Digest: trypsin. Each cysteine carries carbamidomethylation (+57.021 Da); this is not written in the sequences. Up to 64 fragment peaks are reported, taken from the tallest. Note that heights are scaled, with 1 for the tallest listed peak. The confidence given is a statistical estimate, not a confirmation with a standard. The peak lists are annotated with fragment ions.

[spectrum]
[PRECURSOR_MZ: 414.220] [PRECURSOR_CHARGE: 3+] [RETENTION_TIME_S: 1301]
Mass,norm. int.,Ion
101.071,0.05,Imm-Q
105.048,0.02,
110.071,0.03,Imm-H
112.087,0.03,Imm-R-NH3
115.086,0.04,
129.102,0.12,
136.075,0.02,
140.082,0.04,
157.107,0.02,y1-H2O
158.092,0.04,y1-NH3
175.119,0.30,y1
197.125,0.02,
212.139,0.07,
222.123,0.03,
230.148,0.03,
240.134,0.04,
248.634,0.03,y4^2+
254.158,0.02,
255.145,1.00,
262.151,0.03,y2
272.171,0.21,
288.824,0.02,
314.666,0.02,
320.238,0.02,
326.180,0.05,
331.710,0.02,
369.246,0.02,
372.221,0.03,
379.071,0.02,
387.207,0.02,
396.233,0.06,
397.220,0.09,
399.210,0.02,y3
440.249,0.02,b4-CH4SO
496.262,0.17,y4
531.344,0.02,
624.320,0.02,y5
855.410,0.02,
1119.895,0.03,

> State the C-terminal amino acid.
R = arginine.

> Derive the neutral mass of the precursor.
Applying (m/z − 1.00728) × 3 yields 1239.638 Da.

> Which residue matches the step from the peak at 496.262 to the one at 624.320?
gap=128.058; residue=glutamine (Q); residue mass=128.059

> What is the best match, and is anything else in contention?
KVEM[Oxidation]LQPHSR 99%

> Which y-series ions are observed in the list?
y1, y2, y3, y4 and y5.

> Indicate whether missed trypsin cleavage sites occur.
Count: 1. Location: after K1.

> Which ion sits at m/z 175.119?
m/z 175.119 corresponds to y1, i.e. the last residue (R), charge 1+.